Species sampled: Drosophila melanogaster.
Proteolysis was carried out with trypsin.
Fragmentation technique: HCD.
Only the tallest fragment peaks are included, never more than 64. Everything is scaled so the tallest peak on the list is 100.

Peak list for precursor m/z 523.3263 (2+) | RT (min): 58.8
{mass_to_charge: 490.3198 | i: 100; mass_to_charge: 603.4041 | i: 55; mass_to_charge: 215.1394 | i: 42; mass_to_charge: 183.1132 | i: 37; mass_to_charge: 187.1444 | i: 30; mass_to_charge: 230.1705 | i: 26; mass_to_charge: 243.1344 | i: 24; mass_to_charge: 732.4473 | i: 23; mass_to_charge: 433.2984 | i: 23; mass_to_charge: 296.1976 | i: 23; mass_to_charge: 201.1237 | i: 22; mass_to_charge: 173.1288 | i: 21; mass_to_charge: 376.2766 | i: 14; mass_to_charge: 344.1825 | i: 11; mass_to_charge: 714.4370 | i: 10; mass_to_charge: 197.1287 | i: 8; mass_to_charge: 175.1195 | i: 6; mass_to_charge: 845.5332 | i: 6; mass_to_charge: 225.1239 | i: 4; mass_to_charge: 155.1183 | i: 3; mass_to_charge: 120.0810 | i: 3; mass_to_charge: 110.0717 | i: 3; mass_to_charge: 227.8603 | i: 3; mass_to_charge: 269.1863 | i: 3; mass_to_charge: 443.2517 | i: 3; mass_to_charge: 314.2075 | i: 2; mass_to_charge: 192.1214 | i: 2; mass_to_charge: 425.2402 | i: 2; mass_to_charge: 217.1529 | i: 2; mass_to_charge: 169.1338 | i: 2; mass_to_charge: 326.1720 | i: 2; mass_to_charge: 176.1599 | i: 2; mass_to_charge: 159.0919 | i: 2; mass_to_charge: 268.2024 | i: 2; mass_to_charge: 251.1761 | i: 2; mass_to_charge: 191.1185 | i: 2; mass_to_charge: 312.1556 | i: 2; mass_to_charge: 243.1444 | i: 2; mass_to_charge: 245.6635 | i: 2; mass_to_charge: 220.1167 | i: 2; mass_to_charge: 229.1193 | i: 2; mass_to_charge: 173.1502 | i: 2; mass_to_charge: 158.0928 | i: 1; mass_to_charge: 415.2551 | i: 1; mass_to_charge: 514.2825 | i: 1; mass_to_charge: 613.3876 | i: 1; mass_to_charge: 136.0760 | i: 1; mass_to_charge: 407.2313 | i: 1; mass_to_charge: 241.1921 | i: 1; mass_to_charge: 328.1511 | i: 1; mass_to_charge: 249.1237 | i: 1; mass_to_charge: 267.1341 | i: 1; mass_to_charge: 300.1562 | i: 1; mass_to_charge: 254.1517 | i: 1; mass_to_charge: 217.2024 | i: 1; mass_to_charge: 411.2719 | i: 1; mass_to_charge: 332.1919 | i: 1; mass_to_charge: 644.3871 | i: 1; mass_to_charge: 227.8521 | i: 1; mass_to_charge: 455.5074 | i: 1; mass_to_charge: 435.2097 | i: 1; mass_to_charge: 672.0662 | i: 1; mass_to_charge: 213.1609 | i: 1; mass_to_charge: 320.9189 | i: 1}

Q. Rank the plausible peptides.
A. VTLELGGK(+229.16)
Confidence in the match: 0.99
Runners-up: n/a

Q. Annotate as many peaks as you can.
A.
- a2, 173.1288
- b2-H2O, 183.1132
- internal TL-CO, 187.1444
- internal TL-H2O, 197.1287
- b2, 201.1237
- internal TL, 215.1394
- internal LE-H2O, 225.1239
- whole tag, 230.1705
- internal LE, 243.1344
- b3-H2O, 296.1976
- internal ELG, 300.1562
- b3, 314.2075
- internal TLE-H2O, 326.1720
- internal TLE, 344.1825
- y1, 376.2766
- a4, 415.2551
- b4-H2O, 425.2402
- y2, 433.2984
- b4, 443.2517
- y3, 490.3198
- y4, 603.4041
- y5-H2O, 714.4370
- y5, 732.4473
- y6, 845.5332

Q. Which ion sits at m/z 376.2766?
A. It is y1 at m/z 376.2766: the last residue (K), charge 1+.

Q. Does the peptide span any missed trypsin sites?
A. No missed cleavages.